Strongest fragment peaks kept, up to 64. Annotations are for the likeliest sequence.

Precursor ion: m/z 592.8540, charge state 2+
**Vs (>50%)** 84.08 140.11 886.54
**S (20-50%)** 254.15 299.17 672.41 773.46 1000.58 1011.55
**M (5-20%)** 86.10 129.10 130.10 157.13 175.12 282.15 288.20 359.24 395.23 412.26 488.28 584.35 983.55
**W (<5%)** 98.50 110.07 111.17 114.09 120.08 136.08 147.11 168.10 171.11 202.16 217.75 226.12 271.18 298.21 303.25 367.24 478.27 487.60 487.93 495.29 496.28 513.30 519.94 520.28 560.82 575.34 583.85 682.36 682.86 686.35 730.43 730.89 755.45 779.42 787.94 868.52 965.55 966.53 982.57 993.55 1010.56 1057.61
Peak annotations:
86.10	imm L/I
157.13	a1
175.12	y1
271.18	a2
282.15	b2-17
288.20	y2
299.17	b2
359.24	y3
395.23	b3-17
412.26	b3
488.28	y4
495.29	b4-18
496.28	b4-17
513.30	b4
583.85	precursor-18^2
584.35	precursor-17^2
672.41	y5
755.45	y6-18
773.46	y6
886.54	y7
982.57	y8-18
983.55	y8-17
1000.58	y8
Ranking:
  K(prop)NLTK(prop)EAIR (prob. 90%)
Modifications: propionylation on K1 and propionylation on K5
Molecular formula: C52H93N15O16
Matched intensity: 53%
Cleavages seen: 8 of 8
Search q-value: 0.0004
Protein match: Transcription elongation factor A protein 1 (TCEA1, P23193)
Protein positions: 238-246
Stretches of unproven order: none

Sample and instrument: The specimen is from Homo sapiens. Sample details: strain: U2OS; material: cells (histone gel bands from total extract). Digest: trypsin. Mass spectrometer: Q Exactive HF. Fragmentation method: HCD.